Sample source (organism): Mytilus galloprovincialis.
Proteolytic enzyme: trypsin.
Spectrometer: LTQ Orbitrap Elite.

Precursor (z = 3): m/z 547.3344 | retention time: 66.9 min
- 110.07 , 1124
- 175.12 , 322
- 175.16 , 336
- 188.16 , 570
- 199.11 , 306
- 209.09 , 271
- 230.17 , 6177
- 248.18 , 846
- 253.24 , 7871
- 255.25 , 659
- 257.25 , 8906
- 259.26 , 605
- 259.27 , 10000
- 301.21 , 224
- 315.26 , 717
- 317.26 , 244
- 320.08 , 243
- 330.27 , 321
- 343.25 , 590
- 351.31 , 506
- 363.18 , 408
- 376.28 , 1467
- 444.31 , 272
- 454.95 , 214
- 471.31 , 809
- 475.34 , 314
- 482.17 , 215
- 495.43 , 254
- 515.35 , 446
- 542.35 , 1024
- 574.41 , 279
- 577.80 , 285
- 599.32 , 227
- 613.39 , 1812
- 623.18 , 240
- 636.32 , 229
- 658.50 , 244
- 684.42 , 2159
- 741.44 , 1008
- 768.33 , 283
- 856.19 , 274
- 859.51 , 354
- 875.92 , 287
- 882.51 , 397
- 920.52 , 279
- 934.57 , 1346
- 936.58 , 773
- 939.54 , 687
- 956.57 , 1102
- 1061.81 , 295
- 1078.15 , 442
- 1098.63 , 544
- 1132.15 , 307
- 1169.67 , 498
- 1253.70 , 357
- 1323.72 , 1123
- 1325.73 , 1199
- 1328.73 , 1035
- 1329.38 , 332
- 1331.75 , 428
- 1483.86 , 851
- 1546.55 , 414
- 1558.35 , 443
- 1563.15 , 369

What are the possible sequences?
1. [+229.1629]-LQAAAPTPERK[+229.1629] (confident, 99%)

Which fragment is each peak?
y1 = 376.28 | y5 = 859.51 | y6 = 956.57 | y8 = 1098.63 | y9 = 1169.67 | b1 = 343.25 | b2 = 471.31 | b3 = 542.35 | b4 = 613.39 | b5 = 684.42 | b7 = 882.51 | y2-NH3 = 515.35 | y4-NH3 = 741.44 | y6-NH3 = 939.54 | a1 = 315.26 | tag ion = 230.17

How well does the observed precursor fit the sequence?
From the calculated m/z, 547.3347, an error of -0.6 ppm follows.

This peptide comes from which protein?
Ribosome-binding protein 1 (MGAL_10B082617, A0A8B6D5B5), residues 199 to 209.

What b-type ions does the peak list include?
b1, b2, b3, b4, b5 and b7.